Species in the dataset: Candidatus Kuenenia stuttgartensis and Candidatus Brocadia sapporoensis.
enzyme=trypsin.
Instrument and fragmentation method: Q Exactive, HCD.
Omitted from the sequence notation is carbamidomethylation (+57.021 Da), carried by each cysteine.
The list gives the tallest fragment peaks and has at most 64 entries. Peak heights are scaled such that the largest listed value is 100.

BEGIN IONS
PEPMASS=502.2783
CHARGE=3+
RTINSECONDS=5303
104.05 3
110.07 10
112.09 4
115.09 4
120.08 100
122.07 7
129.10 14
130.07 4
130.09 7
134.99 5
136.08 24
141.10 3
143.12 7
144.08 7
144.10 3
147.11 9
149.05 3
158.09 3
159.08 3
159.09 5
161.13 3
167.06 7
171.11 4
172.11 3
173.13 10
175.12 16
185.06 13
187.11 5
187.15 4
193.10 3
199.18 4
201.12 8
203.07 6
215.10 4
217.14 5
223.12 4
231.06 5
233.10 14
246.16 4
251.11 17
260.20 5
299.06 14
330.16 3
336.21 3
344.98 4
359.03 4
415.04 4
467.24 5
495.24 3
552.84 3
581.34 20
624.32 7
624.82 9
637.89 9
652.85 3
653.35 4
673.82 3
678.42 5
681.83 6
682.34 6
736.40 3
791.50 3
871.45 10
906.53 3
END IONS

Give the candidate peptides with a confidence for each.
DDLGLVRDYLVAR [99%]

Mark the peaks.
| m/z | ion |
|---|---|
| 112.09 | Imm-R-NH3 |
| 136.08 | Imm-Y |
| 158.09 | y1-NH3 |
| 175.12 | y1 |
| 203.07 | a2 |
| 231.06 | b2 |
| 246.16 | y2 |
| 552.84 | y9++ |
| 581.34 | y10++ |
| 637.89 | y11++ |
| 736.40 | y6 |

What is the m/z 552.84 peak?
Ion y9++ is the peak at m/z 552.84: the last 9 residues (LVRDYLVAR), charge 2+.